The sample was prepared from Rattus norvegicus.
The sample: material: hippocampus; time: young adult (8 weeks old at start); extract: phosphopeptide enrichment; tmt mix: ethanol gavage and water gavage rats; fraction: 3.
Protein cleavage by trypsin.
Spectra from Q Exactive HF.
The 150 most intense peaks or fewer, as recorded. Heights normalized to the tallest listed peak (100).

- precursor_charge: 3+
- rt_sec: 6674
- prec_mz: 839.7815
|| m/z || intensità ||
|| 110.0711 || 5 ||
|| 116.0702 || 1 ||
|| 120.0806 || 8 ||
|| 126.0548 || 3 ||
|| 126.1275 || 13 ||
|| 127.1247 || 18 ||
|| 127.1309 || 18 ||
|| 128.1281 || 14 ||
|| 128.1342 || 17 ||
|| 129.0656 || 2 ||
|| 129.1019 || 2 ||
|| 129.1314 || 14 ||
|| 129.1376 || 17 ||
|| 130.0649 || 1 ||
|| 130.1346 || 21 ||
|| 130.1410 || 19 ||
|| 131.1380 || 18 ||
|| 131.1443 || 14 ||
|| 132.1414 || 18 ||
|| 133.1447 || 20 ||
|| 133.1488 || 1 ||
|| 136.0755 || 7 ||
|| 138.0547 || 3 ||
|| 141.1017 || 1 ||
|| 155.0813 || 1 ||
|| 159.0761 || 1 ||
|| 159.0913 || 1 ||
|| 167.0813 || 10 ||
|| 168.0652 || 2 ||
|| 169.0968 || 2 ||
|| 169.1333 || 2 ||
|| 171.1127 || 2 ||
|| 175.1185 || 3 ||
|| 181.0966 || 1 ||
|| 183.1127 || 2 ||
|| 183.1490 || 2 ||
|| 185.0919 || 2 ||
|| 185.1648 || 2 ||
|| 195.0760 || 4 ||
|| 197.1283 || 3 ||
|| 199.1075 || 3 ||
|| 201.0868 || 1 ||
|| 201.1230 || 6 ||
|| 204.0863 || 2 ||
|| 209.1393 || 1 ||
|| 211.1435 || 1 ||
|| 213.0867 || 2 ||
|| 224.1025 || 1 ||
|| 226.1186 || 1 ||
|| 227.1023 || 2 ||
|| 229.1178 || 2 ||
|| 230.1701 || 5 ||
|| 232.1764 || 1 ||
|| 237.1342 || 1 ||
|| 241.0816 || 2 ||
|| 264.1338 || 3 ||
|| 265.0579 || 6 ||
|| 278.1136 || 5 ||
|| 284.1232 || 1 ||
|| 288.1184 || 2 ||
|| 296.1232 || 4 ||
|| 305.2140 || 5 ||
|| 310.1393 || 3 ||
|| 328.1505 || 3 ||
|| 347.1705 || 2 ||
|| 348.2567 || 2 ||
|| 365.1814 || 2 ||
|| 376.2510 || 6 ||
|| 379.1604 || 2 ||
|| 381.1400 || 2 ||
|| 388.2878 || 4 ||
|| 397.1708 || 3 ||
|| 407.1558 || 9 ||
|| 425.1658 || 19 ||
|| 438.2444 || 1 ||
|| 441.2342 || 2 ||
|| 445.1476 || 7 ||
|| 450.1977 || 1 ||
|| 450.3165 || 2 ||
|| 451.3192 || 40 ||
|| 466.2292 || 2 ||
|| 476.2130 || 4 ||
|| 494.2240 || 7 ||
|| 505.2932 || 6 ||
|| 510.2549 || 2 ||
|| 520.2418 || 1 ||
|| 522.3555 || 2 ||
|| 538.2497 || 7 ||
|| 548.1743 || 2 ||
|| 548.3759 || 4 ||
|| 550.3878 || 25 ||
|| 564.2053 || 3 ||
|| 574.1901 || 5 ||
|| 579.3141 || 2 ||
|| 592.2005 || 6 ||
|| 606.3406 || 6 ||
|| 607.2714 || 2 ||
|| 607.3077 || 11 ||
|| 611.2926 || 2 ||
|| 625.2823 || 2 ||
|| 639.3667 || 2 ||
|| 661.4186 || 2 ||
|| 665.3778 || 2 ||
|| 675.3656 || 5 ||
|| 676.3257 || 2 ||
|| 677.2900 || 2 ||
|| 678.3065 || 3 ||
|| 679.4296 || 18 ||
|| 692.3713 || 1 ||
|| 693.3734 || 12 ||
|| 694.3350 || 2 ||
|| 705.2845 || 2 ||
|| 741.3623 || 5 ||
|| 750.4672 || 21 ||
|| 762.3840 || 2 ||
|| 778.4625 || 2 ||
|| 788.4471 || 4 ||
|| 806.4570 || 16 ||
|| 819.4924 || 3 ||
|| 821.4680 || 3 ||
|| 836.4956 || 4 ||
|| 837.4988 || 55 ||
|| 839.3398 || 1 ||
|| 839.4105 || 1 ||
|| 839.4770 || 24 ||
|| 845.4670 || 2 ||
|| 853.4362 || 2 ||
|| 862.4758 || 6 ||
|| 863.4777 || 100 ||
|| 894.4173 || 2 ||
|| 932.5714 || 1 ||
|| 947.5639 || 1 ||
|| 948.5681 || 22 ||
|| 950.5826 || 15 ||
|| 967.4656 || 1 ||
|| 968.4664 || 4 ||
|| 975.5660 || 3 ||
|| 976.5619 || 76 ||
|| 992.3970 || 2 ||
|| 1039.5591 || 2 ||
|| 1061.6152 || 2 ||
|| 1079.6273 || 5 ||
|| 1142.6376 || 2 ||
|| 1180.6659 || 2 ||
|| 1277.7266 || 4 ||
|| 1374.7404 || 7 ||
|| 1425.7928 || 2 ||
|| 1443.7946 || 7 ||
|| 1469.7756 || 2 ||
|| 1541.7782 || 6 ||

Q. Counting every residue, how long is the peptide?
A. 18 amino acid residues.

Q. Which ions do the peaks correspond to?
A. 451.3192 = y1 | 550.3878 = y2 | 679.4296 = y3 | 750.4672 = y4 | 837.4988 = y5 | 950.5826 = y6 | 1079.6273 = y7 | 1180.6659 = y8 | 1277.7266 = y9 | 639.3667 = y9²⁺ | 1541.7782 = y11 | 376.2510 = b1 | 505.2932 = b2 | 606.3406 = b3 | 693.3734 = b4 | 806.4570 = b5 | 863.4777 = b6 | 976.5619 = b7 | 661.4186 = y3-H2O | 819.4924 = y5-H2O | 932.5714 = y6-H2O | 1061.6152 = y7-H2O | 1443.7946 = y11-H3PO4 | 762.3840 = y11-H2O²⁺ | 675.3656 = b4-H2O | 788.4471 = b5-H2O | 845.4670 = b6-H2O | 1142.6376 = b9-H3PO4 | 1469.7756 = b12-H3PO4 | 348.2567 = a1 | 665.3778 = a4 | 778.4625 = a5 | 948.5681 = a7 | 159.0761 = int(SA) | 171.1127 = int(LG) | 181.0966 = int(PT-H2O) | 183.1127 = int(SL-H2O) | 183.1490 = int(IP-CO) | 199.1075 = int(PT) | 201.0868 = int(AE) | 201.1230 = int(SL) | 211.1435 = int(IP) | 229.1178 = int(EV) | 265.0579 = int(PS[+79.9663]) | 288.1184 = int(SAE) | 310.1393 = int(PTE-H2O) | 328.1505 = int(PTE) | 441.2342 = int(PTEI) | 592.2005 = int(PS[+79.9663]PTE) | 705.2845 = int(PS[+79.9663]PTEI) | 305.2140 = tag ion | 126.1275 = tag reporter | 127.1247 = tag reporter | 127.1309 = tag reporter | 128.1281 = tag reporter | 128.1342 = tag reporter | 129.1314 = tag reporter | 129.1376 = tag reporter | 130.1346 = tag reporter | 130.1410 = tag reporter | 131.1380 = tag reporter | 131.1443 = tag reporter | 132.1414 = tag reporter | 133.1447 = tag reporter | 133.1488 = tag reporter

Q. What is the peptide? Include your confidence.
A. [+304.2071]-AETSLGIPS[+79.9663]PTEISAEVK[+304.2071] (0.99)

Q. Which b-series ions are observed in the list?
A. b1, b2, b3, b4, b5, b6 and b7.

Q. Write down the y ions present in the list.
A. y1, y2, y3, y4, y5, y6, y7, y8, y9 and y11.

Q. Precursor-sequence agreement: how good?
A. Using the theoretical m/z of 839.7830, one obtains an error of -1.8 ppm.

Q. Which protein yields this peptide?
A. Family with sequence similarity 114, member A2 (Fam114a2, A0ABK0LAK6), residues 113 to 130.